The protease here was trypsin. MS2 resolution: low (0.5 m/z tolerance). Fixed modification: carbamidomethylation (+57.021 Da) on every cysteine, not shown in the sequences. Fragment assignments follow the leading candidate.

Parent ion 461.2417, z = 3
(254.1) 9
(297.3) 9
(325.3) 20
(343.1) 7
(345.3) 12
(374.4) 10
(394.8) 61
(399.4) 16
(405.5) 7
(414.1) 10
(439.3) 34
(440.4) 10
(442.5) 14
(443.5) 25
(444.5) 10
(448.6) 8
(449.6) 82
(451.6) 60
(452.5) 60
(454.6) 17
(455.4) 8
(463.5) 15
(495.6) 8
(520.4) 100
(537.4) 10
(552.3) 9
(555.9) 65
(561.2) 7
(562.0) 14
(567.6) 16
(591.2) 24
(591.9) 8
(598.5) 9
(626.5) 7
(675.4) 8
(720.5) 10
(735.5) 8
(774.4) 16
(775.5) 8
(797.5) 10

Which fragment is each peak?
374.4 (y3 +LNK), 537.4 (y4 +Y), 797.5 (y6 +PY), 399.4 (y6²⁺), 463.5 (y7²⁺ +K), 520.4 (y8²⁺ +N), 555.9 (y9²⁺ +A), 394.8 (y10³⁺ +A), 343.1 (b4), 561.2 (b10²⁺), 254.1 (b3-H2O), 325.3 (b4-H2O), 439.3 (b5-H2O), 552.3 (b10-H2O²⁺), 440.4 (b5-H2O isotope)

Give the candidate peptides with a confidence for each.
EAAANKPYYLNK
Match confidence: 99%

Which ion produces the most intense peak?
m/z 520.4 is labelled y8²⁺, which refers to the last 8 residues (NKPYYLNK), charge 2+.